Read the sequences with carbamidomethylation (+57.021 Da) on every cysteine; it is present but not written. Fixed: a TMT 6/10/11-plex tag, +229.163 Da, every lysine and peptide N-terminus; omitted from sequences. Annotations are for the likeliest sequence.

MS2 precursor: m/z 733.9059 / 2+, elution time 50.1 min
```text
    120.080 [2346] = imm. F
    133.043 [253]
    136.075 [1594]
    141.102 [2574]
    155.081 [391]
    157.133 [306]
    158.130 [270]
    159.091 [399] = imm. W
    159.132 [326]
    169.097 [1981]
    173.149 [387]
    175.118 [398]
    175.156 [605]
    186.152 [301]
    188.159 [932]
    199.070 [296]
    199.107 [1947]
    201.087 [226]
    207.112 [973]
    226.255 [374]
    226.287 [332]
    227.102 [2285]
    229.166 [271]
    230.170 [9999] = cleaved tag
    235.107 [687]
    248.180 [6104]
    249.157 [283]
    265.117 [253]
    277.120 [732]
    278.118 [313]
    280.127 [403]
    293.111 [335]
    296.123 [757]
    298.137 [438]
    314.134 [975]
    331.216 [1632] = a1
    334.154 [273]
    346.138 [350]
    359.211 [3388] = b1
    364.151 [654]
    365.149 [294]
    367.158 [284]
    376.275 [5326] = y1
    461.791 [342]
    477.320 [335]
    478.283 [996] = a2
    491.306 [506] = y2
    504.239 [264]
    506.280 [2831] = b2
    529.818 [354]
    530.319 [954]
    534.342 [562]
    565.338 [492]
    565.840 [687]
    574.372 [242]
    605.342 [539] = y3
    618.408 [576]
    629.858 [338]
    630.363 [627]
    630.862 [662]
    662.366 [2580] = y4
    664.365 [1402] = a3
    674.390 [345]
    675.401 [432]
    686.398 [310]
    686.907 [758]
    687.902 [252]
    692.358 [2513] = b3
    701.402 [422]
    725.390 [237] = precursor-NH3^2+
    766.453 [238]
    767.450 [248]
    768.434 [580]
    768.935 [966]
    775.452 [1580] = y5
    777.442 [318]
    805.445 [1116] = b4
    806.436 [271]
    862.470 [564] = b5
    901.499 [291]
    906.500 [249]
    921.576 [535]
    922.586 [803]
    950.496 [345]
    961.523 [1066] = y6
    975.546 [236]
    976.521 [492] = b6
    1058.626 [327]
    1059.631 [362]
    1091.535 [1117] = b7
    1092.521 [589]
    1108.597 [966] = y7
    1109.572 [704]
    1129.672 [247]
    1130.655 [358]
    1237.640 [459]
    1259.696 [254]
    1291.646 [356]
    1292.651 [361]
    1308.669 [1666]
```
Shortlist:
  EFWLGNDK (confident)
Mods: only the fixed ones
Elemental formula: C63[13C]8H105N13[15N]2O18
Calculated mass: 1465.7971 Da
Mass error: +0.1 ppm
Intensity explained: 45%
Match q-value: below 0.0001
Protein: Fibroleukin (FGL2, Q14314)
Position in protein: 281-288
Species: Homo sapiens
Observed mass: 1465.797 Da

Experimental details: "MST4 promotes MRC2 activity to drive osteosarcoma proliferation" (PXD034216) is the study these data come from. Derived from Homo sapiens. Sample conditions: strain: SaOS-2; material: osteosarcoma cells; tmt mix: MST4 overexpression and empty vector control, three replicates each. Enzyme used for proteolysis: trypsin. Which instrument and fragmentation? Orbitrap Fusion and HCD.